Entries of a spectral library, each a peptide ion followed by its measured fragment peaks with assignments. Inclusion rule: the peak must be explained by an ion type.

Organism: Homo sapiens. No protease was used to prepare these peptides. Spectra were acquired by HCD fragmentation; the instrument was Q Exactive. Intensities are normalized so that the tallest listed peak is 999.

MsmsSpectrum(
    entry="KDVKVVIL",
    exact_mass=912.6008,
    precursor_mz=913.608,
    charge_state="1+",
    mass=np.array([84.08,86.10,228.17,244.13,343.20,442.27,471.29,542.37,552.35,570.36,641.43,651.42,669.43,754.52,764.50,782.51,895.60]),
    int=np.array([126,55,60,51,157,115,334,47,318,557,73,156,791,96,69,999,105]),
    ann=["imm. K-NH3","imm. L/I","int(VK)","b(2)","b(3)","int(DVKV)","b(4)","a(5)","b(5)-H2O","b(5)","a(6)","b(6)-H2O","b(6)","a(7)","b(7)-H2O","b(7)","parent-H2O"]
)
Est. probability: 0.99

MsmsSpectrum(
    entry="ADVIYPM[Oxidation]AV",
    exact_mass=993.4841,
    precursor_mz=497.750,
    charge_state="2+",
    mass=np.array([70.07,72.08,86.10,118.09,136.08,159.08,187.07,189.12,245.10,258.14,286.14,316.13,336.16,369.21,371.23,399.22,433.21,479.20,532.28,562.28,596.28]),
    int=np.array([142,999,477,150,73,97,171,130,298,71,424,166,70,100,54,103,735,57,72,58,204]),
    ann=["imm. P","imm. V","imm. L/I","y(1)","imm. Y","a(2)","b(2)","y(2)","int(PM[Oxidation])","a(3)","b(3)","int(PM[Oxidation]A)","y(3)","y(4)-CH4SO","a(4)","b(4)","y(4)","int(YPM[Oxidation]A)","y(5)-CH4SO","b(5)","y(5)"]
)
Est. probability: 0.99

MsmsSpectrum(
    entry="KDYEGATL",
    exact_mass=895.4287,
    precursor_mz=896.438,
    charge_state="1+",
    mass=np.array([84.08,86.10,136.08,233.15,244.13,293.11,350.14,407.19,518.22,536.24,593.26,636.30,646.28,653.31,664.29,737.35,747.33,765.34,878.43]),
    int=np.array([821,211,174,94,256,111,61,295,148,399,214,235,241,158,999,106,355,636,642]),
    ann=["imm. K-NH3","imm. L/I","imm. Y","y(2)","b(2)","int(YE)","int(YEG)","b(3)","b(4)-H2O","b(4)","b(5)","a(6)","b(6)-H2O","y(6)","b(6)","a(7)","b(7)-H2O","b(7)","parent-H2O"]
)
Est. probability: 0.99